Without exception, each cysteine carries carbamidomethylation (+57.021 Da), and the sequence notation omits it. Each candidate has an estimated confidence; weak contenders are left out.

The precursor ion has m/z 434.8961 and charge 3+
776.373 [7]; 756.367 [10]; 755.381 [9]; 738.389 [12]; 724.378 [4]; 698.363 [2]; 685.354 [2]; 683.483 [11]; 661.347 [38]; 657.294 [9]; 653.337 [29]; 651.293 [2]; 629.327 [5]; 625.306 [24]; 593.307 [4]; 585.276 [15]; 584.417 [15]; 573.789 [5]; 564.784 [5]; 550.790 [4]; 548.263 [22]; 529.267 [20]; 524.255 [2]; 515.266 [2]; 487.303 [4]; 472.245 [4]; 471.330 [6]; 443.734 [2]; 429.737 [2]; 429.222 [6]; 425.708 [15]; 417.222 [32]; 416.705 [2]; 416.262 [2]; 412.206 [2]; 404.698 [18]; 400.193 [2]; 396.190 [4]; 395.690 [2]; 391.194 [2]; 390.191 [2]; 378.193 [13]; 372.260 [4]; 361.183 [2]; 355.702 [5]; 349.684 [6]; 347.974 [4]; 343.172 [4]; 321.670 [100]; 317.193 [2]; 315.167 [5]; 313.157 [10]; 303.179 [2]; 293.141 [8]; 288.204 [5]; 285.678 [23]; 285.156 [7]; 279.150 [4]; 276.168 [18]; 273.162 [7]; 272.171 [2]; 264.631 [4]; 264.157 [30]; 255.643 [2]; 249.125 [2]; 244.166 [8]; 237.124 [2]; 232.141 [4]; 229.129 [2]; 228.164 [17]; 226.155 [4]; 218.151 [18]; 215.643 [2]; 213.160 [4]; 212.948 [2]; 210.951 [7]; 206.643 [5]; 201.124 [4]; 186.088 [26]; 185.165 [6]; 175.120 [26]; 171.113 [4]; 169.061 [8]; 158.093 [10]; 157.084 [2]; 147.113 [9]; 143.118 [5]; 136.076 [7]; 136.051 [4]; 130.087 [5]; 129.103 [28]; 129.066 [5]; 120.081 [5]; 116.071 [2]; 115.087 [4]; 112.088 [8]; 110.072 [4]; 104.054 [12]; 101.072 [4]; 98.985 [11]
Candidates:
1. VRRDDLMGNAR, very high, 99%
Modified residues: none; Elemental formula: C51H91N21O17S; Calculated monoisotopic mass: 1301.6623 Da; Mass error: +3.2 ppm; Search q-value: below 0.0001; Protein: Zinc metalloendopeptidase (FRAAL4107, Q0RIC1); Taxon: Frankia alni; Order taken from the database: V1-R2
Matched peaks: {"y1 +R": 175.12, "y4 +GNA": 417.22, "y5 +M": 548.26, "y6 +L": 661.35, "y7 +D": 776.37, "y9(2+) +RD": 524.26, "b3(2+) +VRR": 206.64, "b4(2+) +D": 264.16, "b5(2+) +D": 321.67, "b7(2+) +LM": 443.73, "b8(2+) +G": 472.25, "b9(2+) +N": 529.27, "b10(2+) +A": 564.78, "y1-NH3": 158.09, "y2-NH3": 229.13, "y3-NH3": 343.17, "y4-NH3": 400.19, "y10-H2O(2+)": 593.31, "b4-NH3(2+)": 255.64, "b5-NH3": 625.31, "b5-NH3(2+)": 313.16, "b6-NH3": 738.39, "prec-NH3(3+)": 429.22, "int(NA)": 186.09, "immonium M": 104.05, "immonium R-NH3": 112.09}

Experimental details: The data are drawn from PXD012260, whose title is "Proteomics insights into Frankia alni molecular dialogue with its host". Taxon: Frankia alni ACN14a. Conditions of this sample: strain: ACN14a. Enzyme: trypsin. The instrument in this experiment was Q Exactive.